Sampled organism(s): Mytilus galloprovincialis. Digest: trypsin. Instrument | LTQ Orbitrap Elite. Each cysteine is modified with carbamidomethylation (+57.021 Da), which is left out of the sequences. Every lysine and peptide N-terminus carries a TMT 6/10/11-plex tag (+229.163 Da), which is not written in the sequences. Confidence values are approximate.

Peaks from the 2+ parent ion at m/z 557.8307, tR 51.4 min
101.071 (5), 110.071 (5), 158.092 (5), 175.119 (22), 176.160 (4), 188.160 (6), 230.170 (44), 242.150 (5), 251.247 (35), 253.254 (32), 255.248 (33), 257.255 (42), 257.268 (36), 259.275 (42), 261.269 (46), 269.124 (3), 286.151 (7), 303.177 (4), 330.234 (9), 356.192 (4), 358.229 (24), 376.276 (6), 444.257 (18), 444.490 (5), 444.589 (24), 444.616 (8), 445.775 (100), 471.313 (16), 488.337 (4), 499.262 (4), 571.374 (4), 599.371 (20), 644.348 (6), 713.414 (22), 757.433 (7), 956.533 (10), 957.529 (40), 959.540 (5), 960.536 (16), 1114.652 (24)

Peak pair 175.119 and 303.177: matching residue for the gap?
Gap: 128.058 | Match: glutamine (Q) | Residue mass: 128.059

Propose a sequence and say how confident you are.
1. QLQNVQR (almost certain)

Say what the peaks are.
[(101.071, "imm(Q)"), (158.092, "y1-NH3+"), (175.119, "y1+"), (230.170, "tag ion"), (286.151, "y2-NH3+"), (303.177, "y2+"), (330.234, "a1+"), (358.229, "b1+"), (471.313, "b2+"), (499.262, "y4-NH3+"), (571.374, "a3+"), (599.371, "b3+"), (644.348, "y5+"), (713.414, "b4+"), (757.433, "y6+"), (1114.652, "precursor+")]